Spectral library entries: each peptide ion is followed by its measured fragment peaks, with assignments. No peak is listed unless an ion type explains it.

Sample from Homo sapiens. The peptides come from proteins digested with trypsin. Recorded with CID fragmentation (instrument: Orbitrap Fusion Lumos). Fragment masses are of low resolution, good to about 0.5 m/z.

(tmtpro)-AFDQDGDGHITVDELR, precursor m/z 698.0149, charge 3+
288.12	391	y2
376.25	84	b1
417.24	305	y3
520.42	281	y9²⁺
523.29	77	b2
532.28	150	y4
597.46	148	y11-H2O²⁺
606.40	637	y11²⁺
610.38	496	a3
624.25	825	b9²⁺
631.35	95	y5
638.37	384	b3
663.77	69	y12²⁺
680.61	509	b10²⁺
692.03	267	precursor-H2O³⁺
722.50	126	b11-H2O²⁺
727.91	194	y13²⁺
731.46	128	b11²⁺
732.38	999	y6
733.36	261	y6 13C
766.39	106	b4
829.38	65	b13-H2O²⁺
838.52	686	b13²⁺
845.43	642	y7
846.42	167	y7 13C
881.40	501	b5
882.44	83	b5 13C
903.07	672	b14²⁺
959.65	116	b15²⁺
1053.45	429	b7
1054.37	72	b7 13C
1110.49	230	b8
1111.48	67	b8 13C
Estimated probability: 99%